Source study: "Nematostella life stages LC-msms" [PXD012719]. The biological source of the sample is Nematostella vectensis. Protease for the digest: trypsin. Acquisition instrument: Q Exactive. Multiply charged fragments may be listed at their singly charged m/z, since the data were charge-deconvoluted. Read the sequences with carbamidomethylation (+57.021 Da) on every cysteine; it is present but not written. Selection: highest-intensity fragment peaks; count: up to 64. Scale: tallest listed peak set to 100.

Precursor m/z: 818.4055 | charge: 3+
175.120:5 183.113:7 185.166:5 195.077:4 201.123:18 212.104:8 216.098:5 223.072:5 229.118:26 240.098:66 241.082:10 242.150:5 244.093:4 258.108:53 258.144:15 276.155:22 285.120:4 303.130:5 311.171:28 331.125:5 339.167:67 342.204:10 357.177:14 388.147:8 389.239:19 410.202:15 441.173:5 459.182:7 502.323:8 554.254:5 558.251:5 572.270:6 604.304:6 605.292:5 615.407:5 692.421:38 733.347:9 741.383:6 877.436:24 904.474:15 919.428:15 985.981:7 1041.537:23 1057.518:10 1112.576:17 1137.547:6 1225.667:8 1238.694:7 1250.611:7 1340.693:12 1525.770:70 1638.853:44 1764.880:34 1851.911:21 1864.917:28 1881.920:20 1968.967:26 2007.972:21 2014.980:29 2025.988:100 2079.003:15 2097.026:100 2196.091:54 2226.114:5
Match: EQVAGSQDIGQDLAHCELLIEK [confident, 99%]
Theoretical neutral mass: 2452.1904 Da
Precursor error: +1.7 ppm
Bonds covered: 17 of 21
Organism: Nematostella vectensis
Observed mass: 2452.195 Da
Marked peaks:
201.123 int(DI-CO)
216.098 int(SQ)
229.118 int(DI)
240.098 b2-H2O
241.082 b2-NH3
244.093 int(QD)
258.108 b2
258.144 y2-H2O
276.155 y2
331.125 int(SQD)
339.167 b3-H2O
357.177 b3
388.147 int(GSQD)
389.239 y3
410.202 b4-H2O
502.323 y4
554.254 b6-H2O
572.270 b6
615.407 y5
877.436 y15(2+)
904.474 y7
1041.537 y8
1112.576 y9
1225.667 y10
1340.693 y11
1525.770 y13
1638.853 y14
1864.917 y16-NH3
1881.920 y16
1968.967 y17
2007.972 y18-H2O
2025.988 y18
2079.003 y19-H2O
2097.026 y19
2196.091 y20